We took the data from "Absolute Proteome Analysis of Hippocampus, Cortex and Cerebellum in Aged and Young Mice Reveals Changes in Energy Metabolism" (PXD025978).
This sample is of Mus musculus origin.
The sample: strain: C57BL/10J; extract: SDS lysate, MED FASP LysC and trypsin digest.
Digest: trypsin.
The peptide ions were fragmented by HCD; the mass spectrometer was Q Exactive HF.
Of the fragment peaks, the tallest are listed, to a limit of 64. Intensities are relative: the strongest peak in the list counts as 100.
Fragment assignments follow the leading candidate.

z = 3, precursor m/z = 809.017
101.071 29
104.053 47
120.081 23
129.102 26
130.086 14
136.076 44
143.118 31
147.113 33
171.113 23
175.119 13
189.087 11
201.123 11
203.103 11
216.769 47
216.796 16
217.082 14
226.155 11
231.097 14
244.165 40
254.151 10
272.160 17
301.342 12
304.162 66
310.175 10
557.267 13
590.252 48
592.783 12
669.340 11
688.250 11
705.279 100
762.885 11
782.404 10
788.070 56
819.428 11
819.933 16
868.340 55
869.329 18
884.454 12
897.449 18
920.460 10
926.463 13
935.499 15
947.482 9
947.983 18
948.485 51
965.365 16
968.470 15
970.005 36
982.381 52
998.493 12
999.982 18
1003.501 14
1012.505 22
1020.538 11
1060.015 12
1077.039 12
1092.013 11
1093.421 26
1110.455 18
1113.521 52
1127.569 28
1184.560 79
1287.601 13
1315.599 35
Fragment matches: 175.119: y1; 304.162: y2; 590.252: y5; 705.279: y6; 868.340: y7; 982.381: y8; 1110.455: y9; 217.082: b2; 897.449: b7; 998.493: b8; 1113.521: b9; 557.267: b9(2+); 1184.560: b10; 592.783: b10(2+); 1315.599: b11; 688.250: y6-17; 965.365: y8-17; 1093.421: y9-17; 189.087: a2; 1287.601: a11; 101.071: Imm-Q; 104.053: Imm-M; 120.081: Imm-F; 136.076: Imm-Y
Peptide call: DTFLRTYTDAMQNYN(+0.98)GNDER
How sure: 98%
Modified residues: deamidation on N15
Share of listed intensity explained: 51%
Bonds covered: 12 of 19
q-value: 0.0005
Protein match: Tetraspanin-7 (Tspan7, Q62283)
Protein positions: 118-137
Organism: Mus musculus
Precursor neutral mass: 2424.029 Da